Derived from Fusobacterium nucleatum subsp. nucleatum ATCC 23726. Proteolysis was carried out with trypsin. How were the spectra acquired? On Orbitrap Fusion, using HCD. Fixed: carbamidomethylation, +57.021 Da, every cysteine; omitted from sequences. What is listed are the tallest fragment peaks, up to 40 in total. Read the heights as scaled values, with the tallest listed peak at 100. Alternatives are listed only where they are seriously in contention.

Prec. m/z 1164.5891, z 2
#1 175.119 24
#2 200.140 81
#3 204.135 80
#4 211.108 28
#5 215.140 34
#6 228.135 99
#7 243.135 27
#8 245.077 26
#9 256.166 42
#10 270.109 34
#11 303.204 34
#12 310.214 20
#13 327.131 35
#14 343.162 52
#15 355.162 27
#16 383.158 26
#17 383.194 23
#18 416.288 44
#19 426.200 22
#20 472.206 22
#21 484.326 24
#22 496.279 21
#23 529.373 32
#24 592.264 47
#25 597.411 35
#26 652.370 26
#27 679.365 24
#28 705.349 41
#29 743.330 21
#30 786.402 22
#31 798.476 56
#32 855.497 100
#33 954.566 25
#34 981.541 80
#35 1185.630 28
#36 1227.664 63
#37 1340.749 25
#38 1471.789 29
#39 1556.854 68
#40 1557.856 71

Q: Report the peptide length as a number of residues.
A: 23 residues in total.

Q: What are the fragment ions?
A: 204.135 y2 +GK; 303.204 y3 +V; 416.288 y4 +L; 529.373 y5 +I; 798.476 y8 +PGD; 855.497 y9 +G; 954.566 y10 +V; 1227.664 y13 +GSE; 228.135 b2 +NL; 343.162 b3 +D; 472.206 b4 +E; 211.108 b2-NH3; 200.140 a2; 245.077 DE internal; 270.109 PGD internal; 327.131 GPGD internal; 383.194 EVGP internal; 496.279 PGDIL internal

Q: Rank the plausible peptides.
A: NLDENGVIM(ox)VGSEVGPGDILVGK 0.99